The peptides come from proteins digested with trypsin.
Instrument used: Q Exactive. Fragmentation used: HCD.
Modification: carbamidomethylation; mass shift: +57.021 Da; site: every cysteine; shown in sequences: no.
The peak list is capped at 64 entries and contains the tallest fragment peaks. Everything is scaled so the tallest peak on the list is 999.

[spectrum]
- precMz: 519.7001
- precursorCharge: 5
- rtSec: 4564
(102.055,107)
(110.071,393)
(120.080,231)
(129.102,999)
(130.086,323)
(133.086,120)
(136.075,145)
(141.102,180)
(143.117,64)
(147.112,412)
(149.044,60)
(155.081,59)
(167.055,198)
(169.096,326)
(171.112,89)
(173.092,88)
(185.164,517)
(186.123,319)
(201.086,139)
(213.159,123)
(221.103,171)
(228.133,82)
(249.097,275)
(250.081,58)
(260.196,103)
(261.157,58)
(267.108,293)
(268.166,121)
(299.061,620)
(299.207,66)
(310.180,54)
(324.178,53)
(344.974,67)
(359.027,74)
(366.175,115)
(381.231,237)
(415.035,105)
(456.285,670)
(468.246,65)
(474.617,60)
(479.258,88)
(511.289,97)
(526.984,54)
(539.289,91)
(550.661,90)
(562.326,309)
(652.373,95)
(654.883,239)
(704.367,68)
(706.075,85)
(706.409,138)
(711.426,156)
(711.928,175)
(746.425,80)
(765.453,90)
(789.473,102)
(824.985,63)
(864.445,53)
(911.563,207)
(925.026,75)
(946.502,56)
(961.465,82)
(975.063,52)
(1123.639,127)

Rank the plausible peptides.
LVEHPAVAEAGVIGKPDPVRGEIIK
Confidence in the match: 0.99
Alternative assignments: -

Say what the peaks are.
147.112: y1; 260.196: y2; 911.563: y8; 456.285: y8^2; 1123.639: y10; 562.326: y10^2; 654.883: y12^2; 711.426: y13^2; 474.617: y13^3; 789.473: y15^2; 824.985: y16^2; 925.026: y18^2; 706.075: y21^3; 213.159: b2; 479.258: b4; 324.178: b6^2; 746.425: b7; 946.502: b9; 129.102: y1-H2O; 130.086: y1-NH3; 185.164: a2; 228.133: int(AGV); 268.166: int(PAV); 299.207: int(IGK); 366.175: int(VEH); 468.246: int(PAVAE); 539.289: int(PVRGE); 652.373: int(PVRGEI); 102.055: imm(E); 110.071: imm(H); 706.409: y21^3 iso1; 711.928: y13^2 iso1